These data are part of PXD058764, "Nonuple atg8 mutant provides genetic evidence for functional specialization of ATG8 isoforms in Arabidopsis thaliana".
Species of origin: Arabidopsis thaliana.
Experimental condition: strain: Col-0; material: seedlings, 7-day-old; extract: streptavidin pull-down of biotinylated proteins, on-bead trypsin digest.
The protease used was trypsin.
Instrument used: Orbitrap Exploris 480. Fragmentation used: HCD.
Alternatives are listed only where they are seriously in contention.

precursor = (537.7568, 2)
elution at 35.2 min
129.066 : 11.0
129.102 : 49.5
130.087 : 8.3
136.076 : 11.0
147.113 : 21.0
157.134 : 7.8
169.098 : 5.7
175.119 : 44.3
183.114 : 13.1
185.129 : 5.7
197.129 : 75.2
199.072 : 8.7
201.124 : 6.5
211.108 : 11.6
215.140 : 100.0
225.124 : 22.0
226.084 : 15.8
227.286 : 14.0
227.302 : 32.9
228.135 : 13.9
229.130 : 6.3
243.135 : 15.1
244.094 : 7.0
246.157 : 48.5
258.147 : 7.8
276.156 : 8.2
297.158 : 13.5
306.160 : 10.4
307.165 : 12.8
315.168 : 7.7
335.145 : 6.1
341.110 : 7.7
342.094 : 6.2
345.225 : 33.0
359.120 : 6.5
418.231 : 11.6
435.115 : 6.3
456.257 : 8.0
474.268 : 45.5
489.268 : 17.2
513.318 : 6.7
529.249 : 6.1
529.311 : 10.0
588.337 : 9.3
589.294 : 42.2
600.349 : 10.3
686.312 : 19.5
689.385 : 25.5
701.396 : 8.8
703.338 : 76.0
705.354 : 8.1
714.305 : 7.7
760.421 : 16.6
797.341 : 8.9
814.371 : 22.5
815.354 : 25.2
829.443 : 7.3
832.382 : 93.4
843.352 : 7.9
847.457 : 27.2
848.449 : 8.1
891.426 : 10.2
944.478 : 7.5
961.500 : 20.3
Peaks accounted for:
175.119	y1 +R
246.157	y2 +A
345.225	y3 +V
474.268	y4 +E
589.294	y5 +D
703.338	y6 +N
832.382	y7 +E
243.135	b2 +EL
229.130	y2-NH3
456.257	y4-H2O
686.312	y6-NH3
814.371	y7-H2O
815.354	y7-NH3
225.124	b2-H2O
215.140	a2
529.249	prec-NH3^2
226.084	EN-H2O internal
244.094	EN internal
341.110	END-H2O internal
359.120	END internal
What it could be:
1. ELENDEVAR: firm
Mods: none
Calculated monoisotopic mass: 1073.4989 Da
Bonds covered: 7 of 8
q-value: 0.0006
Neutral mass: 1073.499 Da
Order taken from the database: E1-L2